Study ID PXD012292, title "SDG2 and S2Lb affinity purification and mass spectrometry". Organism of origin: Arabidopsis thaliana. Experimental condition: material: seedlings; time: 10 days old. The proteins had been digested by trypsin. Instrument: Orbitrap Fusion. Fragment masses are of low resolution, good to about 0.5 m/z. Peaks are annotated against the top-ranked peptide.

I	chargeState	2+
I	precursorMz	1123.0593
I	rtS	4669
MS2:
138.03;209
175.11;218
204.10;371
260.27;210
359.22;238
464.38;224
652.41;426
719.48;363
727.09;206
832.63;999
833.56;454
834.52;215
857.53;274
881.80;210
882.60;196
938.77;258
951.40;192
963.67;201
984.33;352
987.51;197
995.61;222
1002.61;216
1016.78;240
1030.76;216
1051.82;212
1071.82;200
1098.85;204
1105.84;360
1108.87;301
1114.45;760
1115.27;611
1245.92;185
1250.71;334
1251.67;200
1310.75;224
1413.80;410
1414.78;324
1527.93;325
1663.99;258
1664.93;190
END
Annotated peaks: 260.27 y2 +IK, 464.38 y4 +GF, 652.41 y6 +ST, 1250.71 y12, 1413.80 y13 +Y, 1663.99 y15 +HL, 984.33 y18++ +GFV, 719.48 b6, 995.61 b8 +LY, 832.63 y15++ or b7, 1114.45 p-H2O++, 1251.67 y12 M+1, 1414.78 y13 M+1, 1664.93 y15 M+1
Possible sequences:
1. MFGFVHLYNGQEAVSTGFIK | 99%
Mods: none
Molecular formula: C105H153N25O28S
Monoisotopic mass: 2244.1038 Da
Mass error: +0.1 ppm
Intensity explained: 44%
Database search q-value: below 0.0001